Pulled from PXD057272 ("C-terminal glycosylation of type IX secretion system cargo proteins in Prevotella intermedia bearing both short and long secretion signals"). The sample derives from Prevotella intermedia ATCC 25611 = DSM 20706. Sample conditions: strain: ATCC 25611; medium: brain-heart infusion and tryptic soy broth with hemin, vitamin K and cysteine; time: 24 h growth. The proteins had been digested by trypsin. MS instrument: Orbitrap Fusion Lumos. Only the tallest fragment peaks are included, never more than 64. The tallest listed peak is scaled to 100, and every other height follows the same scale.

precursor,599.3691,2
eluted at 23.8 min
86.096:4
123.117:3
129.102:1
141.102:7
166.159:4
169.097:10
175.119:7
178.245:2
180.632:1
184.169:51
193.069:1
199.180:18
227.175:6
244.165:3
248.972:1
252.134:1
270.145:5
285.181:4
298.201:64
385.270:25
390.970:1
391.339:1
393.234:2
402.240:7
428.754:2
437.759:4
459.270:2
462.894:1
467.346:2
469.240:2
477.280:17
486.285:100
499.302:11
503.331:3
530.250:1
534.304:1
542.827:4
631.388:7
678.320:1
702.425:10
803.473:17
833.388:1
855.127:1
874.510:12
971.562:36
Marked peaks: 175.119 = y(1)+ +R, 503.331 = y(4)+ +TVK, 631.388 = y(5)+ +Q, 702.425 = y(6)+ +A, 803.473 = y(7)+ +T, 402.240 = y(7)++, 874.510 = y(8)+ +A, 437.759 = y(8)++, 971.562 = y(9)+ +P, 486.285 = y(9)++, 542.827 = y(10)++ +L, 227.175 = b(2)+ +LL, 393.234 = y(7)-H2O++, 428.754 = y(8)-H2O++, 477.280 = y(9)-H2O++, 199.180 = a(2)+, 141.102 = int(PA-CO), 169.097 = int(PA), 252.134 = int(PAT-H2O), 270.145 = int(PAT), 469.240 = int(PATAQ), 86.096 = imm. L/I
ID: LLPATAQTVKR
Certainty: almost certain
Precursor mass error: -0.4 ppm | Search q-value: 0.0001 | Observed mass: 1196.724 Da | Order not shown by the fragments: T8-K10